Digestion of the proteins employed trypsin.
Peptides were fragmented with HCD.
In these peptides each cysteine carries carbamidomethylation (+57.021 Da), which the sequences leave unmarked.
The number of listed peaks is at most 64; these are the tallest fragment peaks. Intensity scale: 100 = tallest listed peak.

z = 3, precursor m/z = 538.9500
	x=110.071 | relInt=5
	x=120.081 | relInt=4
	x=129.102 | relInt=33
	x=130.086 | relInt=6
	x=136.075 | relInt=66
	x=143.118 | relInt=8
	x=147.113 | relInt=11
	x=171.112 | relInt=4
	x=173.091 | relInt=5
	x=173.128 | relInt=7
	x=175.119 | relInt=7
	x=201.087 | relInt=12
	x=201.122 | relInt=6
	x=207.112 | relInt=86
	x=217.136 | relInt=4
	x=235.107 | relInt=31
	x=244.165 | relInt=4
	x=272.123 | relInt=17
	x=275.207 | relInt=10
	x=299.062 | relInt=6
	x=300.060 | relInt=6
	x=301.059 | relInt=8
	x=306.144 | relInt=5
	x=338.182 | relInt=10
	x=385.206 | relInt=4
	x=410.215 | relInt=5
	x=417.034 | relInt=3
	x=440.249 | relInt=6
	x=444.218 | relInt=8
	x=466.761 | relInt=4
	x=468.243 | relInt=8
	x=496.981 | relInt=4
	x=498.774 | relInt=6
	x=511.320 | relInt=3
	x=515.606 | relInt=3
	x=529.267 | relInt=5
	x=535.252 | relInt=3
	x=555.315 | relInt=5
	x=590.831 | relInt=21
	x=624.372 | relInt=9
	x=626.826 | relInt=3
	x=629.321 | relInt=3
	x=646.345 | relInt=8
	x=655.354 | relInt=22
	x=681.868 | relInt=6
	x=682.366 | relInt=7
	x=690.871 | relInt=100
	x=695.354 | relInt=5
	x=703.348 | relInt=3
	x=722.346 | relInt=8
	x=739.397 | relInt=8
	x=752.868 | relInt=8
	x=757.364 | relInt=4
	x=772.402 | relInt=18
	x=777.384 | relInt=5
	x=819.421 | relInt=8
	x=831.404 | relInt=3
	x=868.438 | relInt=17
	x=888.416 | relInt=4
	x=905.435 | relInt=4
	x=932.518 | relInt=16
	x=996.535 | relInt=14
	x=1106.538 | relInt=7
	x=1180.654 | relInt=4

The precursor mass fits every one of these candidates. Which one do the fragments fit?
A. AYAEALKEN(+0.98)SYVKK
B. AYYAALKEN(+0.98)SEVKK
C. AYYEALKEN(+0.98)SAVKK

A fits best. Matched ions (b and y): 15 for A, 5 for B and 5 for C.

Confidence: high
Fragment assignments:
mz,ion
129.10,y1-H2O
130.09,y1-NH3
136.08,imm. Y
147.11,y1
173.09,internal AE-CO
201.09,internal AE
207.11,a2
235.11,b2
272.12,internal AEA
275.21,y2
306.14,b3
385.21,internal AEAL
498.77,y8²⁺
555.32,y9²⁺
590.83,y10²⁺
624.37,y5
646.35,y11-H2O²⁺
655.35,y11²⁺
681.87,y12-H2O²⁺
682.37,y12-H2O²⁺+i
690.87,y12²⁺
739.40,y6
772.40,y13²⁺
868.44,y7
996.54,y8
1180.65,y10